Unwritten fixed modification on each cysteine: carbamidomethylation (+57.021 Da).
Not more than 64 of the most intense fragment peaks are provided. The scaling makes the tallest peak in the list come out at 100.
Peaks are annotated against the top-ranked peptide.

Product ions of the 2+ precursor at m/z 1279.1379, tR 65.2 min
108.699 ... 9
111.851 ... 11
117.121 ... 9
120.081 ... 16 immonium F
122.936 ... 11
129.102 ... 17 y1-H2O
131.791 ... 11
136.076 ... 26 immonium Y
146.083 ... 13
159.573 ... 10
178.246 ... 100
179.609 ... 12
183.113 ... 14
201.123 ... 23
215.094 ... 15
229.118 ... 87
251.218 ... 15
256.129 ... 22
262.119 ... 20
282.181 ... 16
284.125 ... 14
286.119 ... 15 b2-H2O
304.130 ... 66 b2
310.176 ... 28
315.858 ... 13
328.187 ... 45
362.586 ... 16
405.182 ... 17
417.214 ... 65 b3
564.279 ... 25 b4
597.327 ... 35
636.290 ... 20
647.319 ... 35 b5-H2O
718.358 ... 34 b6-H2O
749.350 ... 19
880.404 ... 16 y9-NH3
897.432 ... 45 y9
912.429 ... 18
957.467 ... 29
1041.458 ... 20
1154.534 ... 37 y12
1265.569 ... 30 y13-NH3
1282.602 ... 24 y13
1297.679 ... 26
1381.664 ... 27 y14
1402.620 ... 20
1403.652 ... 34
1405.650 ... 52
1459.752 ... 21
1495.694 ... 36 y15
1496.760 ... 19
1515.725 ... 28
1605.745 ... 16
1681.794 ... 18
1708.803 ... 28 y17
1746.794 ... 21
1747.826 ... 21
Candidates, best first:
- [Acetyl]-FNLFTAINVNVQAADGYSSGDAIK	40%
Neutral mass: 2556.261 Da

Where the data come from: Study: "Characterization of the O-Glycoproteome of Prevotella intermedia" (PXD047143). Species of origin: Prevotella intermedia ATCC 25611 = DSM 20706. Experimental condition: strain: ATCC 25611. Cleaved with trypsin. Spectra were acquired on Orbitrap Fusion Lumos.